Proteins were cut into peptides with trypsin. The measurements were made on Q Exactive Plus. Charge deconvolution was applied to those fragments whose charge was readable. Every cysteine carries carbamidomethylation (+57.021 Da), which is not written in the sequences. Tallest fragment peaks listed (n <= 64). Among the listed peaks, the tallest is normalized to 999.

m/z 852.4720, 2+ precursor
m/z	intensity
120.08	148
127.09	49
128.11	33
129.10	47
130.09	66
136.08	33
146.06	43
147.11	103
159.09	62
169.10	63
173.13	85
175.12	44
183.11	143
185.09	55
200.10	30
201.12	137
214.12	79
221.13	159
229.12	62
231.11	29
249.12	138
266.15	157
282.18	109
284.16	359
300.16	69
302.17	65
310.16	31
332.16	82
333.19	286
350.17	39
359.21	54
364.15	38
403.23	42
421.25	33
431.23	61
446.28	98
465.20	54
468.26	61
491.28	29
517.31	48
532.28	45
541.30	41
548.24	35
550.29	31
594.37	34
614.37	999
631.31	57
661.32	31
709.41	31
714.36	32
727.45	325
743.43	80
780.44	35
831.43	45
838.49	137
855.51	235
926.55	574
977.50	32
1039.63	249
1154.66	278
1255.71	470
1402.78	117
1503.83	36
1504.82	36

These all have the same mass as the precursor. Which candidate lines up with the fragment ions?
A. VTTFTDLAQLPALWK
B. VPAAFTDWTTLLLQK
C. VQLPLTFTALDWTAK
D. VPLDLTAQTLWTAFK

(A)
Matches (b and y ions) = 17 for A, 1 for B, 1 for C and 1 for D.

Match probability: 99%
Peak identities: 147.11 y1, 333.19 y2, 446.28 y3, 517.31 y4, 614.37 y5, 727.45 y6, 855.51 y7, 926.55 y8, 1039.63 y9, 1154.66 y10, 1255.71 y11, 1402.78 y12, 1503.83 y13, 201.12 b2, 302.17 b3, 550.29 b5, 977.50 b9, 129.10 y1-H2O, 130.09 y1-NH3, 838.49 y7-NH3, 183.11 b2-H2O, 284.16 b3-H2O, 431.23 b4-H2O, 532.28 b5-H2O, 831.43 b8-H2O, 173.13 a2, 169.10 PA internal, 200.10 AQ internal, 221.13 TF-CO internal, 229.12 DL internal, 231.11 TF-H2O internal, 249.12 TF internal, 282.18 LPA internal, 300.16 DLA internal, 332.16 TTF-H2O internal, 350.17 TTF internal, 364.15 FTD internal, 465.20 TFTD internal, 468.26 PALW internal, 120.08 imm F, 159.09 imm W